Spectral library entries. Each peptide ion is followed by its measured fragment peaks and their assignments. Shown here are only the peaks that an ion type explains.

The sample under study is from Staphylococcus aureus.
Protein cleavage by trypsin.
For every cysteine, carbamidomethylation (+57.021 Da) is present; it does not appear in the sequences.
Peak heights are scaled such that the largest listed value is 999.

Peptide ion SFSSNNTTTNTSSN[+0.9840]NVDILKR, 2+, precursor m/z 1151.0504
175.12 570 y1
207.11 200 a2
235.11 110 b2
303.21 220 y2
416.30 417 y3
529.38 456 y4
644.41 342 y5
857.52 999 y7
972.55 227 y8
990.48 294 y18++
1034.00 396 y19++
1059.59 244 y9
1142.05 452 precursor-H2O++
1142.54 869 precursor-NH3++
1146.61 378 y10
1247.67 297 y11
1361.70 505 y12
1462.75 568 y13
1563.79 484 y14
1664.86 258 y15
Conf.: near certain

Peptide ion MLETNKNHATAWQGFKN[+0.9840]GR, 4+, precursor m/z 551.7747
159.09 187 y4+++
175.12 74 y1
215.14 79 internal LE-CO
217.14 999 a2
232.14 280 y2
243.14 88 internal LE
245.13 154 b2
340.18 60 y6++
347.17 115 y3
475.27 59 y4
497.25 65 y8++
577.29 85 y15+++
583.29 121 y10++
610.97 84 y16+++
618.81 100 y11++
653.99 140 y17+++
679.35 302 y6
687.34 81 y12++
691.68 78 y18+++
744.37 111 y13++
790.39 88 y7-NH3
807.42 123 y7
915.95 59 y16++
993.50 93 y8
Conf.: near certain

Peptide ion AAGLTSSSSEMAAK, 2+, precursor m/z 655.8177
104.05 191 imm(M)
115.09 238 a2
129.10 389 y1-H2O
143.08 300 b2
143.12 238 internal GL-CO
147.11 117 y1
171.11 92 internal GL
200.10 758 b3
218.15 86 y2
285.19 459 a4
289.19 104 y3
313.19 333 b4
420.23 108 y4
575.77 127 y12-H2O++
723.33 200 y7
810.36 340 y8
897.40 679 y9
998.44 999 y10
1168.56 161 y12
Conf.: near certain